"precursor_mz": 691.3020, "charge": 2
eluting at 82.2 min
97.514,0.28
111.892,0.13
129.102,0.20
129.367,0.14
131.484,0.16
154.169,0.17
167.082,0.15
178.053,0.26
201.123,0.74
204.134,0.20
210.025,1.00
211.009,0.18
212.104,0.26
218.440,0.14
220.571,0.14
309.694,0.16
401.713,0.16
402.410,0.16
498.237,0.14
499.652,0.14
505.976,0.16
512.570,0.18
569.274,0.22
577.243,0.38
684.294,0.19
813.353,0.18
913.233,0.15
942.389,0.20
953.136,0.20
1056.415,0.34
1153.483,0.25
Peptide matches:
1. DIPNEEN[Deamidated]AMYGK 0.98
Intensity explained: 41%
Protein match: Uncharacterized protein (C3747_276g19, A0A2V2VEA0)
Residues the ladder does not order: D1-I2, M9-Y10, G11-K12
Assignments: 129.102 (y1-H2O), 201.123 (a2), 204.134 (y2), 498.237 (y4), 569.274 (y5), 577.243 (y10²⁺), 684.294 (y6), 813.353 (y7), 942.389 (y8), 1056.415 (y9), 1153.483 (y10)

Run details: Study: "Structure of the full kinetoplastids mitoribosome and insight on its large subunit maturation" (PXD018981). Organisms in this study: Leishmania tarentolae and Trypanosoma cruzi cruzi. Cryo-EM study of mitoribosomes purified from the kinetoplastid parasites Leishmania tarentolae and Trypanosoma cruzi. Proteomics of the purified mitoribosome samples identifies their protein composition. The two species are analysed separately, without a treatment comparison. Proteolysis: trypsin. Data acquired on Q Exactive.